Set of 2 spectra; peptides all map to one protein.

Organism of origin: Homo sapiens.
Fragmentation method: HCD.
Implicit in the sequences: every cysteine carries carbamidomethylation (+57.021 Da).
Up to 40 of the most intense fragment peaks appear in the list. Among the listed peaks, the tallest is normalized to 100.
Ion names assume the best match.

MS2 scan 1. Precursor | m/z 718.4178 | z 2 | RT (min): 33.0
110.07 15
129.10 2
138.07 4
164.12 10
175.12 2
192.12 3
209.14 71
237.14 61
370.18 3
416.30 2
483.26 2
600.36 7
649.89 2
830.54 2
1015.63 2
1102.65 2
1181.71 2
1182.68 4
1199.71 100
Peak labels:
y3 +KRI	416.30
y7	830.54
y9 +GQ	1015.63
y10 +S	1102.65
y11 +P	1199.71
y11++	600.36
y12++ +V	649.89
b2 +HV	237.14
y11-H2O	1181.71
y11-NH3	1182.68
a2	209.14
internal PSGQ	370.18
internal PSGQI	483.26
imm H	110.07
First choice: HVPSGQIMAVKRI, probability 99%

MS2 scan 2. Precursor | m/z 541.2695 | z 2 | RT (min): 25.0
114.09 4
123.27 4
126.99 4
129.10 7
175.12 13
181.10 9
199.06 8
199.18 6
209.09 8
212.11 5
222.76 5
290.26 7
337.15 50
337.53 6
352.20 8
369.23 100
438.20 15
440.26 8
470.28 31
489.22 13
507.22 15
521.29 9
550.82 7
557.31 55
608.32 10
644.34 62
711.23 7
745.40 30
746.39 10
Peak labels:
y1 +R	175.12
y3 +PP	369.23
y4 +T	470.28
y5 +S	557.31
y6 +S	644.34
y7 +T	745.40
b2 +(pyro)-QP	209.09
b3 +Q	337.15
b4 +T	438.20
y3-NH3	352.20
b5-H2O	507.22
a2	181.10
First choice: (pyro)-QPQTSSTPPR, probability 99%

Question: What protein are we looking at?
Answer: Dual specificity mitogen-activated protein kinase kinase 6 (MAP2K6, P52564).

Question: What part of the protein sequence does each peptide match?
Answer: QPQTSSTPPR (22-31), HVPSGQIMAVKRI (72-84).

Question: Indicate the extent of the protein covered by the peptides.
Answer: 23 out of 334 residues (7%).